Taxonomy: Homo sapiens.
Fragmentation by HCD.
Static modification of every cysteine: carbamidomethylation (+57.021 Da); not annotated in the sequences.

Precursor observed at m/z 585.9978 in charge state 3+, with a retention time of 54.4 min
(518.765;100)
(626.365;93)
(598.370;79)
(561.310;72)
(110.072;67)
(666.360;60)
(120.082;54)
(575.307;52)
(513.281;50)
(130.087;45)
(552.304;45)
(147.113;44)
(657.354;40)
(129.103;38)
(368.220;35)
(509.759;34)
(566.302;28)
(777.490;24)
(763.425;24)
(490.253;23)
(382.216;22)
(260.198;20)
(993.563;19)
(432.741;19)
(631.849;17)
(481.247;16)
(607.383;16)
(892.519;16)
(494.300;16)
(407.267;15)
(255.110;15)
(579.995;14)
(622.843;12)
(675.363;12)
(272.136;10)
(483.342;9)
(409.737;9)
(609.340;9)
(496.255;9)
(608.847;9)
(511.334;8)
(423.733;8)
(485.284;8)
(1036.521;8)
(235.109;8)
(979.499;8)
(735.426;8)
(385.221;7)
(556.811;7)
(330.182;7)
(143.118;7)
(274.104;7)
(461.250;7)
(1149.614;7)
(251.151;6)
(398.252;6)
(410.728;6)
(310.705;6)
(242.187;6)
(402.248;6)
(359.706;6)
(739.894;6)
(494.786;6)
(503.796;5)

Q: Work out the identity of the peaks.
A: 110.072: Imm-H, 120.082: Imm-F, 129.103: y1-H2O+, 130.087: y1-NH3+, 147.113: y1+, 235.109: int(SF), 242.187: y2-H2O+, 251.151: int(LH), 255.110: b2-NH3+, 260.198: y2+, 272.136: b2+, 274.104: int(TDG), 382.216: b6++, 385.221: b3+, 398.252: int(RLQ), 407.267: y3+, 423.733: b7-H2O++, 432.741: b7++, 481.247: b8-H2O++, 485.284: a4+, 490.253: b8++, 494.300: y4+, 496.255: b4-NH3+, 509.759: b9-H2O++, 511.334: int(RLQL), 513.281: b4+, 518.765: b9++, 556.811: y10-H2O++, 566.302: b10-H2O++, 575.307: b10++, 579.995: prec-H2O+++, 598.370: a5+, 607.383: y5+, 609.340: b5-NH3+, 622.843: b11-H2O++, 626.365: b5+, 631.849: b11++, 666.360: b12-H2O++, 675.363: b12++, 735.426: a6+, 739.894: b13-H2O++, 763.425: b6+, 777.490: y7+, 892.519: y8+, 979.499: b8+, 993.563: y9+, 1036.521: b9+, 1149.614: b10+

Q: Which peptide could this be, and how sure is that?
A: DRLQLHTDGILSFLK (99%)